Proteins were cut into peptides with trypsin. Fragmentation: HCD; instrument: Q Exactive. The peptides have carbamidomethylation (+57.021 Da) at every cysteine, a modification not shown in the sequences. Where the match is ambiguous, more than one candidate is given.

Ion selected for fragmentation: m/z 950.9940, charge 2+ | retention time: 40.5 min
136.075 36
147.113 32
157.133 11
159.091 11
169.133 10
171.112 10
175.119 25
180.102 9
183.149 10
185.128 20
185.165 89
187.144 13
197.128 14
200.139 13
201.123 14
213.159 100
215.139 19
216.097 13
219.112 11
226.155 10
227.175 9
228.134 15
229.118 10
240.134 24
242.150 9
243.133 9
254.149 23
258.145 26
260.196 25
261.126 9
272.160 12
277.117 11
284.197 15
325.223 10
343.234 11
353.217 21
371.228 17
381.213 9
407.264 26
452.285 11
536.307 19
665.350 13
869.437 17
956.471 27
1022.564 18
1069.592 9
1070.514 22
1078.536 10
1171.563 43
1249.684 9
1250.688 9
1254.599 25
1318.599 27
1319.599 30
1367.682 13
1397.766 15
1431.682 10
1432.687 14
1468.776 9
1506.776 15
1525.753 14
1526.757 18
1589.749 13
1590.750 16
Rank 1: LVVGTLM(ox)TNSGFEEFLK [0.99]
Chemical formula: C86H137N19O27S | Monoisotopic mass: 1899.9652 Da | Error: +4.3 ppm | Share of listed intensity explained: 59% | Protein's organism: Coprothermobacter proteolyticus
Annotated peaks: b2 = 213.16, a2 = 185.17, y10 = 1171.56, y1 = 147.11, y11 iso1 = 1319.60, y11 = 1318.60, y8 = 956.47, y3 = 407.26, internal VGT = 258.15, y2 = 260.20, y11-CH4SO = 1254.60, internal VGT-H2O = 240.13, internal GTL-H2O = 254.15, y9 = 1070.51, y4 = 536.31, y14-CH4SO iso1 = 1526.76, internal VGTL = 371.23, y7 = 869.44, y14 iso1 = 1590.75, y12 iso1 = 1432.69, y14-CH4SO = 1525.75, y12-CH4SO = 1367.68, y14 = 1589.75, y5 = 665.35, internal GTL = 272.16, b5-H2O = 452.29, y12 = 1431.68